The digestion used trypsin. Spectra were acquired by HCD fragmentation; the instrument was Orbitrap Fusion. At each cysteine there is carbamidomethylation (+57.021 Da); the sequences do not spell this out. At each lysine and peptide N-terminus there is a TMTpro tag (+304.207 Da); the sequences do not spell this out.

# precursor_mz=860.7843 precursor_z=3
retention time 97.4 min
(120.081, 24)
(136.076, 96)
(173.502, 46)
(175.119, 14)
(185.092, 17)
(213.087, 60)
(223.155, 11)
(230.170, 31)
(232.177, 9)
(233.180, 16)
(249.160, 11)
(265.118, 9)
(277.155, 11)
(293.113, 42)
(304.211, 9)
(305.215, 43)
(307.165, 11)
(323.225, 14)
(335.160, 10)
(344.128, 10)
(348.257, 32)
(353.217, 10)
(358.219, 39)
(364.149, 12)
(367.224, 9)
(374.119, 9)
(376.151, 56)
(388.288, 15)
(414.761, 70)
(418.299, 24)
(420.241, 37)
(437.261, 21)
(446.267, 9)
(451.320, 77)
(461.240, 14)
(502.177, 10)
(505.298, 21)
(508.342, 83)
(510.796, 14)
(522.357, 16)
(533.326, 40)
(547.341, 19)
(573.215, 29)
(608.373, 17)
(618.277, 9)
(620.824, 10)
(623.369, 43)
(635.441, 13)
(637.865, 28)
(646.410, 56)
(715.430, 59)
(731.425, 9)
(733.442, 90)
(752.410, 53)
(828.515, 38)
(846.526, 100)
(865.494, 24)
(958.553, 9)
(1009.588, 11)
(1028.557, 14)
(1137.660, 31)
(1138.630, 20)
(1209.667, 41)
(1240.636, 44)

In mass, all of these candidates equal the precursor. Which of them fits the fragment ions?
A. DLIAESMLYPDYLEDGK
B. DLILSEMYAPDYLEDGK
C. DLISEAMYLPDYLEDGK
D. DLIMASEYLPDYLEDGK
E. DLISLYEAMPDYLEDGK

Selected: E, DLISLYEAMPDYLEDGK. Matches among the b and y ions: 11 for A, 12 for B, 12 for C, 11 for D and 16 for E.

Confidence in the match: 0.99
Peak identities: 451.320 (y1), 508.342 (y2), 623.369 (y3), 752.410 (y4), 865.494 (y5), 1028.557 (y6), 1240.636 (y8), 620.824 (y8²⁺), 420.241 (b1), 533.326 (b2), 646.410 (b3), 733.442 (b4), 846.526 (b5), 1009.588 (b6), 1138.630 (b7), 1209.667 (b8), 715.430 (b4-H2O), 828.515 (b5-H2O), 185.092 (int. PD-CO), 213.087 (int. PD), 249.160 (int. LY-CO), 265.118 (int. YE-CO), 277.155 (int. LY), 293.113 (int. YE), 344.128 (int. MPD), 364.149 (int. YEA), 376.151 (int. PDY), 618.277 (int. PDYLE), 136.076 (immonium Y), 305.215 (tag ion)